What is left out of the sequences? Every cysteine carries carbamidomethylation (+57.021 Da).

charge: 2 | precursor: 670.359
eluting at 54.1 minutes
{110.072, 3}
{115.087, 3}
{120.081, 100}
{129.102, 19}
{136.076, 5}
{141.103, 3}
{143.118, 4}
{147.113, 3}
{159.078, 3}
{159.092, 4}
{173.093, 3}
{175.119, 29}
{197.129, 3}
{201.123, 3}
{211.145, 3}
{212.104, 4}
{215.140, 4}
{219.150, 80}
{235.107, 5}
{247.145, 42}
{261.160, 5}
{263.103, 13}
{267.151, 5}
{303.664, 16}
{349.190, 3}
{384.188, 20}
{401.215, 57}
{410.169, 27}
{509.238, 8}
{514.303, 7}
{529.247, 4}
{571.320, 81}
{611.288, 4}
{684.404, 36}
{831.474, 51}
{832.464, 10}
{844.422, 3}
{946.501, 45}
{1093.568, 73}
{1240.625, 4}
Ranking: {"VFFDFLGIPER": "very strong, 99%"}
Mods: none
Elemental formula: C66H94N14O16
Calculated monoisotopic mass: 1338.6972 Da
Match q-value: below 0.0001
Residues the ladder does not order: V1-F2, P9-E10
Ion assignments:
{110.072, 3} (n/a)
{115.087, 3} (n/a)
{120.081, 100} (imm(F))
{129.102, 19} (n/a)
{136.076, 5} (n/a)
{141.103, 3} (n/a)
{143.118, 4} (n/a)
{147.113, 3} (n/a)
{159.078, 3} (n/a)
{159.092, 4} (n/a)
{173.093, 3} (n/a)
{175.119, 29} (y1)
{197.129, 3} (n/a)
{201.123, 3} (n/a)
{211.145, 3} (IP internal)
{212.104, 4} (n/a)
{215.140, 4} (n/a)
{219.150, 80} (a2)
{235.107, 5} (FD-CO internal)
{247.145, 42} (b2)
{261.160, 5} (FL internal)
{263.103, 13} (FD internal)
{267.151, 5} (n/a)
{303.664, 16} (n/a)
{349.190, 3} (n/a)
{384.188, 20} (y3-NH3)
{401.215, 57} (y3)
{410.169, 27} (FFD internal)
{509.238, 8} (b4)
{514.303, 7} (y4)
{529.247, 4} (n/a)
{571.320, 81} (y5)
{611.288, 4} (n/a)
{684.404, 36} (y6)
{831.474, 51} (y7)
{832.464, 10} (n/a)
{844.422, 3} (n/a)
{946.501, 45} (y8)
{1093.568, 73} (y9)
{1240.625, 4} (n/a)

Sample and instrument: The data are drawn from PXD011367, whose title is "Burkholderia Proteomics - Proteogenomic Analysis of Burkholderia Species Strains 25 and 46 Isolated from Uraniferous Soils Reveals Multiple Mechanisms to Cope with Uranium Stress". The biological source of the sample is Burkholderia sp. H5.7(2011). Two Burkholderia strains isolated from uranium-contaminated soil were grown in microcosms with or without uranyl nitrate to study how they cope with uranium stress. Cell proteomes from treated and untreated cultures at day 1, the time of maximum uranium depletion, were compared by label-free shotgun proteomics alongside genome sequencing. Cell pellets lysed in SDS buffer with freeze-thaw and bead beating; SDS-PAGE lanes cut into four sections, in-gel trypsin digestion; nanoLC C18 60 min gradient, Q Exactive HF data-dependent MS/MS; three technical replicates. Recorded for this sample: strain: SRS-46; genome: SAMN08567954; material: cells; treatment: uranyl nitrate; dose: 1000 µM uranium; time: 1 day; medium: 4 M medium with 0.04% yeast extract. Protein digestion was performed with trypsin.